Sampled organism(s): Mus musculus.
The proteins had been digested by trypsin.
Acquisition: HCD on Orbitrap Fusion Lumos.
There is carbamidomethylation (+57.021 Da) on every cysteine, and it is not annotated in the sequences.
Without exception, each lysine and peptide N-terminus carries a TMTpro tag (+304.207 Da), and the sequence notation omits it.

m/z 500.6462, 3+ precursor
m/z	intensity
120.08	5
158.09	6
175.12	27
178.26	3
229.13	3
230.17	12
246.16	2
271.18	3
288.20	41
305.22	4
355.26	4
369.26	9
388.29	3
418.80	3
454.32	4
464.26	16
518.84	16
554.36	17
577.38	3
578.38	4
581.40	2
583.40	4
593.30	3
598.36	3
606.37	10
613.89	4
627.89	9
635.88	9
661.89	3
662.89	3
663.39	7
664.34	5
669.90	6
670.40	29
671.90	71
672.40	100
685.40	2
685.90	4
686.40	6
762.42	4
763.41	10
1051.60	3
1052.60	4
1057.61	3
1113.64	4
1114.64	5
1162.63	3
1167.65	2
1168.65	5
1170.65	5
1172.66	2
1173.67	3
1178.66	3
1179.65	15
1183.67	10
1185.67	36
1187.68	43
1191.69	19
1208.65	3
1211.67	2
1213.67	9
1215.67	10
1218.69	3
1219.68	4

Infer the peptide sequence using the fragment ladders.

Neutral mass 1498.917 Da (precursor m/z 500.6462, 3+).

Here is the y series, read from the C-terminus and starting from water plus a proton (19.018):
y1 175.12: +156.10 = R
y2 246.16: +71.04 = A
y4 464.26: +218.10 = a gap that fits A + F (order open)
y5 593.30: +129.04 = E
y6 664.34: +71.04 = A
y7 763.41: +99.07 = V
From the last y ion to the intact peptide (MH+): 736.51 = K(+304.21) with the terminal +304.21

The steps fix KVAE{218.10}AR, where a mass stands for residues that they leave open.

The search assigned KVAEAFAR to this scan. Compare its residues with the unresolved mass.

218.10 = AF (calculated 218.106)
The whole peptide comes to 1498.912 Da, against 1498.917 measured.

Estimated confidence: confident, 99%
Annotated peaks: 120.08 (immonium F) | 158.09 (y1-NH3) | 175.12 (y1) | 229.13 (y2-NH3) | 246.16 (y2) | 305.22 (tag ion) | 369.26 (b1^2) | 418.80 (b2^2) | 454.32 (b3^2) | 464.26 (y4) | 518.84 (b4^2) | 554.36 (b5^2) | 593.30 (y5) | 627.89 (b6^2) | 664.34 (y6) | 763.41 (y7)